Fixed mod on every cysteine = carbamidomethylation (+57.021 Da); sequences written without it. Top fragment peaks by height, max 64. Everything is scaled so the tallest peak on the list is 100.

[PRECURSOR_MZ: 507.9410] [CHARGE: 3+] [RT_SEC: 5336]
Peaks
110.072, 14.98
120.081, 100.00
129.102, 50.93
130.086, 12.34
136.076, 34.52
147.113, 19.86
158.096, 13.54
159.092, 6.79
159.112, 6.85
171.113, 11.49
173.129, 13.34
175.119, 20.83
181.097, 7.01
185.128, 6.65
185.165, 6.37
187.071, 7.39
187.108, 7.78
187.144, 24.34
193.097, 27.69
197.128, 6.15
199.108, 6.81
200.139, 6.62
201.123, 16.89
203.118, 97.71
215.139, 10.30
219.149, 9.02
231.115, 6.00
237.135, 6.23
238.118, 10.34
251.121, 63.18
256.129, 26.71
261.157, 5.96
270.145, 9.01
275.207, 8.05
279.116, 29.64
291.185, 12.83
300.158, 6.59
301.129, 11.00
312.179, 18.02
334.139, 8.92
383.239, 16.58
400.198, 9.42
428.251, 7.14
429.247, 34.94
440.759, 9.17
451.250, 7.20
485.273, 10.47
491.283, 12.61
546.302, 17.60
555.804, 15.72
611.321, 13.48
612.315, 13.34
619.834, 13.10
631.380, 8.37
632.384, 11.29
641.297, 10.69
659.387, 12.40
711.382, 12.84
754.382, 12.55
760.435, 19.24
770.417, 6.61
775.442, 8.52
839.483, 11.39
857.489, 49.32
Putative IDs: {"FMVSSLPTIYHVK": "very strong, 99%"}
Calculated mass: 1520.8061 Da; Precursor mass error: -3.2 ppm; Intensity explained: 47%; Cleavages seen: 7 of 12; Source protein: Thioredoxin domain-containing protein (NEMVEDRAFT_v1g100694, A7S1I5); Position in protein: 65-77; Protein's organism: Nematostella vectensis; Precursor neutral mass: 1520.801 Da; Residues the ladder does not order: F1-M2, V3-L6, H11-V12
Fragment annotation: 110.072 immonium H; 120.081 immonium F; 129.102 y1-H2O; 130.086 y1-NH3; 136.076 immonium Y; 147.113 y1; 251.121 a2; 279.116 b2; 383.239 y3; 400.198 YHV internal; 429.247 y7²⁺; 546.302 y4; 612.315 PTIYH internal; 659.387 y5; 711.382 PTIYHV internal; 760.435 y6; 839.483 y7-H2O; 857.489 y7

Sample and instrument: The origin of the sample is Nematostella vectensis. Enzyme used for proteolysis: trypsin. Fragmentation by HCD; spectra measured on Q Exactive.